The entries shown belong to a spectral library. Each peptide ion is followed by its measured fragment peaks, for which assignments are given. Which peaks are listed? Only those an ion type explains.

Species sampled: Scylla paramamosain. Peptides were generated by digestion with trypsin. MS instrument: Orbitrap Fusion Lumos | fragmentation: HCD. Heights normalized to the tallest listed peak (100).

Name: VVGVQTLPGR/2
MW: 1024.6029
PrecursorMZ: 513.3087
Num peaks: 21
101.071 10 Q immonium
127.087 6 internal PG-CO
129.102 18 internal VG-CO
155.082 6 internal PG
157.097 7 internal VG
171.149 55 a2
175.119 18 y1
199.144 23 b2
256.166 27 b3
312.167 26 y3-NH3
327.190 8 y6-H2O^2+
329.193 32 y3
386.204 5 internal GVQT
442.277 14 y4
543.325 33 y5
653.372 10 y6-H2O
654.357 13 y6-NH3
671.383 48 y6
770.452 8 y7
827.473 100 y8
926.542 7 y9
Confidence: 99%

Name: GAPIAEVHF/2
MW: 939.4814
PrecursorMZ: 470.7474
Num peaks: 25
101.071 18 a2
110.071 84 H immonium
120.081 11 F immonium
129.066 9 b2
166.086 5 y1
183.149 91 internal PI-CO
185.128 6 internal IA
201.087 8 internal AE
209.140 6 internal VH-CO
211.144 20 internal PI
226.118 6 b3
237.134 21 internal VH
282.181 11 internal API
285.135 17 y2-H2O
300.155 5 internal AEV
303.145 100 y2
314.171 11 internal IAE
366.177 6 internal EVH
402.213 17 y3
411.224 25 internal PIAE
437.214 19 internal AEVH
510.291 7 internal PIAEV
531.256 5 y4
602.293 32 y5
715.376 14 y6
Confidence: 99%

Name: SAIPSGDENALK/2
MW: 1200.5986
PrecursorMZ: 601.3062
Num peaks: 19
129.102 18 y1-H2O
130.086 11 y1-NH3
131.081 22 a2
147.113 20 y1
157.097 19 internal PS-CO
159.076 38 b2
185.092 15 internal PS
260.197 13 y2
331.234 9 y3
357.140 32 internal PSGD
445.277 17 y4
465.730 33 y9^2+
486.183 20 internal PSGDE
574.319 20 y5
739.324 8 b8-H2O
746.367 39 y7
833.399 100 y8
913.425 8 y9-NH3
930.452 92 y9
Confidence: 99%

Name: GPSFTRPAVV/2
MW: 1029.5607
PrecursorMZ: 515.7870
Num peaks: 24
118.086 9 y1
120.081 16 F immonium
127.087 57 a2
141.102 6 internal PA-CO
155.081 34 b2
157.097 5 internal PS-CO
169.097 11 internal PA
185.092 6 internal PS
217.154 5 y2
224.103 9 b3-H2O
242.113 13 b3
268.165 7 internal PAV
385.244 6 y4
492.256 9 internal SFTR
541.345 8 y5
642.392 36 y6
646.331 8 b6
786.424 15 a8
789.461 39 y7
814.419 13 b8
858.482 7 y8-H2O
876.493 100 y8
885.493 15 a9
913.489 5 b9
Confidence: 99%

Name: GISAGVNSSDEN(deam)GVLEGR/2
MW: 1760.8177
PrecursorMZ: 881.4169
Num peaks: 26
129.102 24 internal GV-CO
131.082 9 internal SA-CO
143.118 51 a2
157.097 11 internal GV
158.092 11 y1-NH3
159.076 17 internal SA
171.113 23 b2
175.119 26 y1
202.082 9 internal NS
215.114 10 y2-NH3
216.098 24 internal SAG
232.140 52 y2
240.134 32 b3-H2O
258.144 13 b3
361.183 16 y3
474.266 18 y4
630.356 100 y6
745.384 15 y7
874.424 22 y8
989.451 7 y9
990.458 8 y9 isotope
1076.487 10 y10
1163.516 11 y11
1260.542 8 y12-NH3
1261.535 11 y12-NH3 isotope
1277.557 12 y12
Confidence: 99%